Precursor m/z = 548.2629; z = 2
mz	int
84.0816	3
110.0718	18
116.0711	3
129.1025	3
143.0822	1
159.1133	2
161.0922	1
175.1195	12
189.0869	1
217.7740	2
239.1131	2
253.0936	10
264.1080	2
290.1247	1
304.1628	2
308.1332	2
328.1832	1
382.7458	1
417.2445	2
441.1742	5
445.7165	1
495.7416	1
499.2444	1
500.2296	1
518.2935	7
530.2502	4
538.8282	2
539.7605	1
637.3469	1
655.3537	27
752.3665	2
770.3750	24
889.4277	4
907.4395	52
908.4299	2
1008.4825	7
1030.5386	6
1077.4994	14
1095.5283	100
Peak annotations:
- 175.1195: y1 +R
- 304.1628: y2 +E
- 417.2445: y3 +I
- 518.2935: y4 +T
- 655.3537: y5 +H
- 328.1832: y5 2+
- 770.3750: y6 +D
- 907.4395: y7 +H
- 1008.4825: y8 +T
- 189.0869: b2 +ST
- 441.1742: b4 +HD
- 637.3469: y5-H2O
- 752.3665: y6-H2O
- 889.4277: y7-H2O
- 445.7165: y7-NH3 2+
- 495.7416: y8-H2O 2+
- 308.1332: b3-H2O
- 161.0922: a2
- 239.1131: internal TH
- 253.0936: internal HD
- 110.0718: immonium H
Proposed sequence: STHDHTIER (prob. 99%)
Modified residues: none | Molecular formula: C44H70N16O17 | Monoisotopic mass: 1094.5105 Da | Mass error: +0.7 ppm | Matched intensity: 55% | Bond coverage: 8 of 8 | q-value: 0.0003 | Protein: RNA-binding protein 6 (RBM6, P78332) | Organism: Homo sapiens | Residues whose order the peaks leave open: none

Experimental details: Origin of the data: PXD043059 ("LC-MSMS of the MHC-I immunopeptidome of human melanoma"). Source organism: Homo sapiens. The sample: extract: MHC class I immunoprecipitated peptides. The peptides went into the measurement without being digested by a protease. Note that the instrument was orbitrap.